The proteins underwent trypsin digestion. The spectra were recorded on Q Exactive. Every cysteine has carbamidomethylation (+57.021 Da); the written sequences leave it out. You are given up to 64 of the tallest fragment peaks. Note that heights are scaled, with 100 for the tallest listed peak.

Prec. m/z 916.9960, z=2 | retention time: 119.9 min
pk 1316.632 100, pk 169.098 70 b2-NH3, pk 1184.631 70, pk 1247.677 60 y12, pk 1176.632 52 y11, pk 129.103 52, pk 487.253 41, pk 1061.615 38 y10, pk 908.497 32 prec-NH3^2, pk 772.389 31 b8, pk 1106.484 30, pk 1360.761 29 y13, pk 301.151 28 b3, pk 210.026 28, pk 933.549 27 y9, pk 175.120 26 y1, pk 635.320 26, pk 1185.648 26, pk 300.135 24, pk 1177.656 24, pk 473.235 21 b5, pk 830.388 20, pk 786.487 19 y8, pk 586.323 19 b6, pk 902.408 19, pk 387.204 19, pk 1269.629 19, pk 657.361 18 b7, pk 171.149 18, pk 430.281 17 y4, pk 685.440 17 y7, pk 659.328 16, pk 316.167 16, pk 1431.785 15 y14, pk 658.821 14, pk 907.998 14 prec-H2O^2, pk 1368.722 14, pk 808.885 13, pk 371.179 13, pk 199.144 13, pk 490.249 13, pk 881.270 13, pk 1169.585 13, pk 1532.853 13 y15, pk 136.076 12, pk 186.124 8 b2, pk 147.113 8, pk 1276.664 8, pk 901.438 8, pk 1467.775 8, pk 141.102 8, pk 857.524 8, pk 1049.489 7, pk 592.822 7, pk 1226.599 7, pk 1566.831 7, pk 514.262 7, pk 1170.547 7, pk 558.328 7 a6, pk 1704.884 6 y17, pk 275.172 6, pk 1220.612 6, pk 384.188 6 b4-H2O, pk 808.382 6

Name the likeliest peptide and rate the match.
KGDTALADQFTAAIAAIR
Confidence: 0.99

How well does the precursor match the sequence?
The deviation from the calculated m/z of 916.9969 is -1.0 ppm.

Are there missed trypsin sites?
1, C-terminal to K1.

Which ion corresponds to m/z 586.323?
m/z 586.323 is labelled b6, which refers to the first 6 residues (KGDTAL), charge 1+.

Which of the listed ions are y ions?
y1, y4, y7, y8, y9, y10, y11, y12, y13, y14, y15 and y17.